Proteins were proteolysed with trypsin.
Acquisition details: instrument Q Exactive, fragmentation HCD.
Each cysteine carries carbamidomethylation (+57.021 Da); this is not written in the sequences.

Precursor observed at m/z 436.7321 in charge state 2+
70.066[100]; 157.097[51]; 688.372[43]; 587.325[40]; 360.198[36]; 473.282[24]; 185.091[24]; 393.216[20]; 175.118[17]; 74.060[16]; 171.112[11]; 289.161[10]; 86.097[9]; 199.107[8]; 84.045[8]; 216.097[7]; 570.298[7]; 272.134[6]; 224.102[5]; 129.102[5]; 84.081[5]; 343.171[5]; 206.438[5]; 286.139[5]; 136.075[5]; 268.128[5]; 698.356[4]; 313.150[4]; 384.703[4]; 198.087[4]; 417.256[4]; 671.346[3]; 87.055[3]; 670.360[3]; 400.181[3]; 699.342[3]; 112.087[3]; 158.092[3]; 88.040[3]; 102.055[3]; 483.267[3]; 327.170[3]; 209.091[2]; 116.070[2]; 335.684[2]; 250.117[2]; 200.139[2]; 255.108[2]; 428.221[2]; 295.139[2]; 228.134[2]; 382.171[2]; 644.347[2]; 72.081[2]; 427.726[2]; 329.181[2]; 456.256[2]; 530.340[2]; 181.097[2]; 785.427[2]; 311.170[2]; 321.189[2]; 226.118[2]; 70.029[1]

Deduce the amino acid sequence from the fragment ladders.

Given a precursor m/z of 436.7321 and a charge of 2+, the neutral mass equals 871.450 Da.

We read the y series from the C-terminus, starting from water plus a proton (19.018):
y1 175.118: +156.100 = R
y2 289.161: +114.043 = N
y3 360.198: +71.037 = A
y4 473.282: +113.084 = L/I
y5 587.325: +114.043 = N
y6 688.372: +101.047 = T
y7 785.427: +97.055 = P
Spacing between the final y ion and MH+: 87.03 = S

Here is the b series, read from the N-terminus and starting from a proton (1.007):
b2 185.091: +184.084 = tentatively P + S, order unknown
b3 286.139: +101.048 = T
b4 400.181: +114.042 = N

We match the spectrum to SPTNLANR, calculated mass 871.451 Da. Note that the steps do not separate L from I.

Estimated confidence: 99%
Assignments: 70.066 P immonium | 157.097 a2 | 688.372 y6 | 587.325 y5 | 360.198 y3 | 473.282 y4 | 185.091 b2 | 393.216 y7^2 | 175.118 y1 | 74.060 T immonium | 171.112 int(PT-28) | 289.161 y2 | 86.097 L/I immonium | 199.107 int(PT) | 216.097 int(TN) | 570.298 y5-17 | 272.134 y2-17 | 343.171 y3-17 | 286.139 b3 | 268.128 b3-18 | 313.150 int(PTN) | 384.703 y7-17^2 | 198.087 int(TN-18) | 671.346 y6-17 | 87.055 N immonium | 670.360 y6-18 | 400.181 b4 | 112.087 R-17 immonium | 158.092 y1-17 | 335.684 y6-18^2 | 200.139 int(NL-28) | 428.221 parent-17^2 | 295.139 int(PTN-18) | 228.134 int(NL) | 382.171 b4-18 | 427.726 parent-18^2 | 329.181 int(TNL) | 456.256 y4-17 | 181.097 int(PT-18) | 785.427 y7 | 311.170 int(TNL-18)